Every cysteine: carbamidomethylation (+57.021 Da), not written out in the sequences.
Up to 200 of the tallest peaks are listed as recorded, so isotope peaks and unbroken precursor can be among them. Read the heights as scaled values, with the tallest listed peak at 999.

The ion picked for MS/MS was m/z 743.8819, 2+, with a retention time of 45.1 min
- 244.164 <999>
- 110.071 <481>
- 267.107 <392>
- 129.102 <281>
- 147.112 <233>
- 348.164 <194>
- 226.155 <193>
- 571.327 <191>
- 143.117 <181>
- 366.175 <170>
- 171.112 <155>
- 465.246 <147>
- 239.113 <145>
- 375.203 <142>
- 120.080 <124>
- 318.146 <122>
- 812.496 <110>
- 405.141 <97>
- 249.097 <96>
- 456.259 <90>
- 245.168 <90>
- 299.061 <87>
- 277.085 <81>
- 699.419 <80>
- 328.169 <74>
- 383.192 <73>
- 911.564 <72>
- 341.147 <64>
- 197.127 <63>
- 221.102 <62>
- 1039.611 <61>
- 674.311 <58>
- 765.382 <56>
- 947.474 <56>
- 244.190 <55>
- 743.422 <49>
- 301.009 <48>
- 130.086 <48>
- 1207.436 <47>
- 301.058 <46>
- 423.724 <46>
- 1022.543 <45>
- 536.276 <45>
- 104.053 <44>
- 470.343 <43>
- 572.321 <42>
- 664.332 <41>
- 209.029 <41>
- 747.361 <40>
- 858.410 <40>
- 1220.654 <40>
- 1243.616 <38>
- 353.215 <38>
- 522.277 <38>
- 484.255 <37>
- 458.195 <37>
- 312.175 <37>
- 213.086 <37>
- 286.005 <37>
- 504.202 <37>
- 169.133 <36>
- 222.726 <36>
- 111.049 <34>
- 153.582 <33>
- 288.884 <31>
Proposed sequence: HEVVAQTVTFMPK (0.90)
Elemental formula: C67H107N17O19S | Calculated monoisotopic mass: 1485.7650 Da | Matched intensity: 63% | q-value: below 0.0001 | Residues whose order the peaks leave open: H1-E2, V8-T9
Assignments: y1 +K (147.112), y2 +P (244.164), y3 +M (375.203), y4 +F (522.277), y9 (1022.543), y11 +VV (1220.654), b2 +HE (267.107), b3 +V (366.175), b4 +V (465.246), b5 +A (536.276), b6 +Q (664.332), b7 +T (765.382), b7²⁺ (383.192), b11 (1243.616), y1-H2O (129.102), y1-NH3 (130.086), y2-H2O (226.155), b2-H2O (249.097), b3-H2O (348.164), b7-H2O (747.361), b8-H2O²⁺ (423.724), b9-H2O (947.474), a2 (239.113), M immonium (104.053), H immonium (110.071), F immonium (120.080), y2+i (245.168)
Apparently also in the isolation window: GIM[Oxidation]EQVIKPVMPK, charge 2, m/z 743.41; its peaks: b2 (171.112), b3 (318.146), y5 (571.327), b6 (674.311), y6 (699.419), y7 (812.496), y8 (911.564)

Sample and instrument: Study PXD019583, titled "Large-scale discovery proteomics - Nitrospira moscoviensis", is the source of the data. Taxon: Nitrospira moscoviensis. Experimental condition: run type: fraction series; strain: M-1; genome: NZ_CP011801.1; material: cells; medium: NOB mineral salts medium with nitrite; setting: membrane bioreactor, steady state; extract: soluble protein fraction, high pH reversed-phase fractionated; fraction: high pH fraction 6. Proteins were digested with trypsin. Spectra were acquired on Q Exactive.